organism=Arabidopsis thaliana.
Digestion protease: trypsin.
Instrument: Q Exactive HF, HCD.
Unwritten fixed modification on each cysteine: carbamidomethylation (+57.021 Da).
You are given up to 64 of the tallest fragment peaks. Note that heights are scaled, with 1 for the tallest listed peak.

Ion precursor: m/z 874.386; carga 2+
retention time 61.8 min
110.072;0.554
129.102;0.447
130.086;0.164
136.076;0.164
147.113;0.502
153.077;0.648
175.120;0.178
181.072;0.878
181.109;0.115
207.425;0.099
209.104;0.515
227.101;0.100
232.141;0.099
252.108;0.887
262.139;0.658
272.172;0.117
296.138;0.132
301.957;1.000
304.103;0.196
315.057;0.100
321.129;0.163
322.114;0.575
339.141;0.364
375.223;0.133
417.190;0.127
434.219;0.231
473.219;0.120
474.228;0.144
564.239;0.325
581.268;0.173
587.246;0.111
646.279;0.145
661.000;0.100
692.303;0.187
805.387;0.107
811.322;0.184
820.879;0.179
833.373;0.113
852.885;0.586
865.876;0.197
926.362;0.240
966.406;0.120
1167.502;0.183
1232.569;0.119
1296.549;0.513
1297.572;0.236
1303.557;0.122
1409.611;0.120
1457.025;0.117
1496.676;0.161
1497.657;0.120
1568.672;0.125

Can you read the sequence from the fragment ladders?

Neutral mass 1746.757 Da (precursor m/z 874.386, 2+).

In the y series, reading runs from the C-terminus and begins at water plus a proton (19.018):
y1 147.113: +128.095 = K
y2 262.139: +115.026 = D
y3 375.223: +113.084 = L/I
y? 811.322: +436.099 = a stretch that the mass alone does not identify
y? 926.362: +115.040 = D
y? 1167.502: +241.140 = a gap that fits L/I + Q (order open)
y? 1296.549: +129.047 = E
y? 1496.676: +200.127 = a gap that fits L/I + S, or T + V (order open)
From the end of the y ladder to the whole peptide (MH+): 251.09 = a gap that fits H + N (order open)

Start at 1.007 (a proton) and follow the b series from the N-terminus:
b1 181.072: +180.065 = H with the terminal +43.01
b2 252.108: +71.036 = A
b3 339.141: +87.033 = S
b5 581.268: +242.127 = a gap that fits E + L/I, or K + N (order open)

b 339.141 plus y 1296.549 differs from the neutral mass plus two protons by 113.08 = L/I

Result: (+43.01)-HASLE[241.140]D[436.099]LDK, incomplete where a mass is shown. Each L may be isoleucine.

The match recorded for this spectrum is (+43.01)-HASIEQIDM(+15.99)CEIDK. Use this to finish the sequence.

QI weighs 241.143, for the gap of 241.140.
M(+15.99)C(+57.02)E weighs 436.109, for the gap of 436.099.
The whole peptide comes to 1746.755 Da, against 1746.757 measured.

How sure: fairly high, 90%
Peak labels: 110.072: immonium H, 129.102: y(1)-H2O, 130.086: y(1)-NH3, 147.113: y(1), 153.077: a(1), 181.072: b(1), 252.108: b(2), 262.139: y(2), 321.129: b(3)-H2O, 339.141: b(3), 375.223: y(3), 434.219: b(4)-H2O, 581.268: b(5), 646.279: y(5)-H2O, 692.303: b(6)-NH3, 805.387: b(7)-NH3, 811.322: y(6), 865.876: precursor-NH3^2, 926.362: y(7), 1167.502: y(9), 1296.549: y(10), 1409.611: y(11), 1496.676: y(12)